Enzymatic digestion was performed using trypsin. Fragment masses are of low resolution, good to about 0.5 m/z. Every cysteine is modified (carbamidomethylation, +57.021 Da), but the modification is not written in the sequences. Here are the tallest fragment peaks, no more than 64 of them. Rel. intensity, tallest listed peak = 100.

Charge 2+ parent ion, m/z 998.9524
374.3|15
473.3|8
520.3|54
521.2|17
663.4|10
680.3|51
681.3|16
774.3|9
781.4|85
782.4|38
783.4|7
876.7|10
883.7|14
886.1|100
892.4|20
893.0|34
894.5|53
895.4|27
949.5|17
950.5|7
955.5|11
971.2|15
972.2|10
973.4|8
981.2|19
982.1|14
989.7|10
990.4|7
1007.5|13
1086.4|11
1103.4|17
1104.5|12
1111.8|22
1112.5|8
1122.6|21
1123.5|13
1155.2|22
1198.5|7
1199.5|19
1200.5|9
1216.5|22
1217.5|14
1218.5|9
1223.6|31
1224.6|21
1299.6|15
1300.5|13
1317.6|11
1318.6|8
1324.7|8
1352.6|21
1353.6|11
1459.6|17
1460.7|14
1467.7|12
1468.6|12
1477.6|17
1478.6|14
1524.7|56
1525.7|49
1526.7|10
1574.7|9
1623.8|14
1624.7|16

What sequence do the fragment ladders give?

Since the precursor at m/z 998.9524 has charge 2+, its neutral mass is 1995.890 Da.

Reading from the C-terminal end, the y series starts at water plus a proton (19.018):
y? 520.3: +501.3 = an unread stretch
y? 680.3: +160.0 = C(+57.02)
y? 781.4: +101.1 = T
y? 894.5: +113.1 = L/I
y? 1007.5: +113.0 = L/I
y? 1122.6: +115.1 = D
y? 1223.6: +101.0 = T
y? 1352.6: +129.0 = E
y? 1467.7: +115.1 = D
y? 1524.7: +57.0 = G
y? 1623.8: +99.1 = V
Final y -> MH+: 373.1 = an unread stretch

b ions: N-terminus first, starting mass one proton (1.007):
b? 374.3: +373.3 = an unread stretch
b? 473.3: +99.0 = V
b? 774.3: +301.0 = a gap, perhaps D + W
b? 1103.4: +329.1 = an unread stretch
b? 1216.5: +113.1 = L/I
b? 1317.6: +101.1 = T
b? 1477.6: +160.0 = C(+57.02)
b? 1574.7: +97.1 = P
Taking water and the last b ion from MH+ leaves 404.2 = an unread stretch

Result: [373.3 Da]VGDETDLLTCP[404.2 Da], incomplete where a mass is shown. Mass does not tell L from I, so L stands for either.

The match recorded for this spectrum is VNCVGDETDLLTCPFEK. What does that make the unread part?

373.3 = VNC(cam) (calculated 373.142)
404.2 = FEK (calculated 404.206)
Whole peptide: calculated 1995.892 Da, measured 1995.890.

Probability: 99%
Explained peaks:
781.4	y6
1524.7	y13
520.3	y4
894.5	y7
680.3	y5
1525.7	y13 isotope
782.4	y6 isotope
1223.6	y10
895.4	y7 isotope
1216.5	b11
1352.6	y11
1224.6	y10 isotope
1122.6	y9
892.4	y15 2+
1199.5	b11-NH3
521.2	y4 isotope
949.5	y16 2+
1103.4	b10
1459.6	b13-H2O
1477.6	b13
681.3	y5 isotope
1624.7	y14 isotope
374.3	b3
1299.6	b12-H2O
1460.7	b13-H2O isotope
1217.5	b11 isotope
1478.6	b13 isotope
1623.8	y14
1007.5	y8
1123.5	y9 isotope
1467.7	y12
1468.6	y12 isotope
1104.5	b10 isotope
1317.6	b12
1086.4	b10-NH3
1353.6	y11 isotope
663.4	y5-NH3
1200.5	b11-NH3 isotope
774.3	b7
1574.7	b14
473.3	b4
1318.6	b12 isotope
1198.5	b11-H2O